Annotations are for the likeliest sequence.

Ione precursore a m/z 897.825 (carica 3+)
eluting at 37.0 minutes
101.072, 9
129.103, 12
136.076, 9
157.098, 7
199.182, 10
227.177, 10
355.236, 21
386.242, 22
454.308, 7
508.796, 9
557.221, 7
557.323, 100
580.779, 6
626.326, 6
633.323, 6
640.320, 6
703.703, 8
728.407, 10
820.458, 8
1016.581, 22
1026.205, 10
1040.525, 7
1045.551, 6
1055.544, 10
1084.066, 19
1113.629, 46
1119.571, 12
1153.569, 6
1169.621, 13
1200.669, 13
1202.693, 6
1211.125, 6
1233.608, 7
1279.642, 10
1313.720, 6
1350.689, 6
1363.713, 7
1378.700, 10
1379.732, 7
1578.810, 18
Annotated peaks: 1084.066 = y22^2, 1119.571 = y23^2 +A, 355.236 = b4, 454.308 = b5 +V, 129.103 = y1-18, 101.072 = Imm-Q
Candidate sequences: {"GLLAVADGMGGHLAGEVAARMALAQLAK": "60%"}

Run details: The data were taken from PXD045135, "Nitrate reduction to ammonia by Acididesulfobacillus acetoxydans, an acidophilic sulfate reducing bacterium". The origin of the sample is Acididesulfobacillus acetoxydans. Conditions of this sample: strain: DSM 29876; material: cells; medium: anoxic basal medium with glycerol and yeast extract; time: mid-exponential phase; treatment: nitrate as electron acceptor (20 mM nitrate). The proteins were cleaved with trypsin. Instrument: Orbitrap Exploris 480; fragmentation: HCD.